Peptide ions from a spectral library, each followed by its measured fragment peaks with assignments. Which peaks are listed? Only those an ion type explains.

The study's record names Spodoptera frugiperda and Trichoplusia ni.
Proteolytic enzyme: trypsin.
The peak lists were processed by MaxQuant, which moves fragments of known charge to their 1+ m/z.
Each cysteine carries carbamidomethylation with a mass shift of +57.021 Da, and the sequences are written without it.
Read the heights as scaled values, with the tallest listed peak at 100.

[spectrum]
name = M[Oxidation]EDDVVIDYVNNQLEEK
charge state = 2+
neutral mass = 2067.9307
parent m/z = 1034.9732
Ion m/z	INTENSITY	Annotation
507.14	100.0	b4
277.09	49.0	b2
1364.67	47.5	y11
1251.58	44.1	y10
606.20	39.4	b5
578.21	38.8	a5
874.43	38.2	y7
392.11	32.5	b3
1463.74	30.2	y12
249.09	26.4	a2
1136.56	26.3	y9
518.28	21.4	y4
973.49	21.2	y8
760.38	20.2	y6
443.14	18.4	b4-CH4SO
387.19	18.4	y3-H2O
705.28	16.2	b6
542.21	15.9	b5-CH4SO
330.13	15.7	int DDV
147.11	15.1	y1
129.10	14.6	y1-H2O
276.15	14.0	y2
136.08	13.8	imm Y
357.15	12.3	int NNQ
259.07	12.2	b2-H2O
641.28	11.9	b6-CH4SO
213.09	11.5	b2-CH4SO
258.14	11.4	y2-H2O
588.19	10.5	b5-H2O
489.13	10.3	b4-H2O
857.40	9.6	y7-NH3
405.20	9.4	y3
646.34	9.1	y5
130.09	8.8	y1-NH3
459.17	8.4	int EDDV
629.32	8.3	y5-NH3
470.24	7.6	int NNQL
429.20	7.5	int DDVV
677.28	7.3	a6
243.11	7.1	int NQ
328.12	6.7	b3-CH4SO
374.10	6.0	b3-H2O
242.15	5.8	int QL
1234.56	5.7	y10-NH3
392.18	5.4	int IDY
491.25	5.3	int VIDY
356.19	5.2	int NQL
314.17	5.1	int DVV
229.09	4.6	int NN
Assignment confidence: confident, 99%

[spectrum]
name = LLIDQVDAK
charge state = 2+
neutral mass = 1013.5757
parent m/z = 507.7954
Ion m/z	INTENSITY	Annotation
199.18	100.0	a2
788.41	43.1	y7
675.33	33.6	y6
227.18	32.5	b2
218.15	26.6	y2
333.18	25.7	y3
357.18	20.6	int IDQ
244.09	19.5	int DQ
560.30	13.3	y5
432.25	11.5	y4
147.11	9.6	y1
129.10	9.4	y1-H2O
543.28	9.3	y5-NH3
343.16	9.2	int DQV
901.50	8.9	y8
458.19	7.2	int DQVD
229.12	5.2	int ID
200.14	4.4	y2-H2O
542.29	3.6	y5-H2O
130.09	3.6	y1-NH3
456.25	3.2	int IDQV
201.12	3.0	y2-NH3
315.17	2.9	y3-H2O
770.40	2.1	y7-H2O
228.13	2.0	int QV
470.26	1.7	int LIDQ
286.14	1.5	int VDA
658.31	1.5	y6-NH3
342.20	1.2	int LID
657.32	1.0	y6-H2O
Assignment confidence: confident, 99%

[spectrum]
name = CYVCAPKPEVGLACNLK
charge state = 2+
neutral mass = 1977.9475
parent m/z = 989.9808
Ion m/z	INTENSITY	Annotation
296.11	100.0	a2
324.10	90.2	b2
1100.58	70.0	y10
423.17	65.1	b3
1325.72	64.8	y12
226.15	47.2	int PK
129.10	32.9	y1-H2O
1978.95	24.3	precursor
775.41	21.2	y7
1556.79	20.7	y14
133.04	20.0	a1
534.27	17.9	y4
605.31	17.9	y5
1396.76	17.6	y13
147.11	16.3	y1
874.48	13.8	y8
260.20	13.7	y2
232.07	12.5	int CA
395.18	11.6	a3
374.24	11.1	y3
275.08	10.9	int CN
583.20	10.9	b4
1228.67	9.2	y11
130.09	8.9	y1-NH3
654.24	8.9	b5
1308.71	7.5	y12-NH3
1083.55	7.3	y10-NH3
1655.86	7.2	y15
260.11	7.1	int VC
326.17	7.0	int PEV
357.21	6.8	y3-NH3
297.19	6.7	int APK
551.32	6.7	int PKPEV
227.10	6.2	int PE
1374.65	6.0	b12
567.31	5.9	int PEVGLA
496.28	5.9	int PEVGL
1261.57	5.6	b11
626.24	5.5	a5
1445.70	5.4	b13
136.08	5.3	imm Y
1539.77	4.9	y14-NH3
718.39	4.9	y6
346.12	4.9	int ACN
517.25	4.7	y4-NH3
204.08	4.7	int CA-CO
169.10	4.6	int AP
331.14	4.5	int VCA
383.19	4.2	int PEVG
405.16	3.9	b3-H2O
608.34	3.8	int PKPEVG
1003.52	3.6	y9
388.17	3.3	int CNL
459.20	3.2	int LACN
452.25	3.0	int PKPE
550.79	2.6	y10(2+)
1346.65	2.5	a12
1719.77	2.5	b15
242.19	2.2	y2-H2O
141.10	2.1	int AP-CO
Assignment confidence: confident, 99%

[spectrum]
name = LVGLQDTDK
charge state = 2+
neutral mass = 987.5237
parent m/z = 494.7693
Ion m/z	INTENSITY	Annotation
185.17	100.0	a2
776.38	60.7	y7
129.10	25.4	y1-H2O
147.11	21.3	y1
363.19	19.9	y3
213.16	16.9	b2
478.21	16.5	y4
130.09	13.8	y1-NH3
244.09	12.1	int QD
589.25	10.6	y5-NH3
143.12	10.3	int GL-CO
875.45	10.3	y8
606.27	10.1	y5
262.14	9.6	y2
270.18	8.4	b3
171.11	6.9	int GL
299.17	6.3	int GLQ
214.15	5.3	int LQ-CO
719.36	4.7	y6
758.36	4.7	y7-H2O
242.15	4.5	int LQ
414.20	4.3	int GLQD
588.26	4.3	y5-H2O
460.17	3.6	int QDTD
345.18	3.0	y3-H2O
217.08	3.0	int DT
327.13	2.3	int QDT-H2O
345.14	2.2	int QDT
244.13	2.1	y2-H2O
357.18	2.0	int LQD
Assignment confidence: confident, 99%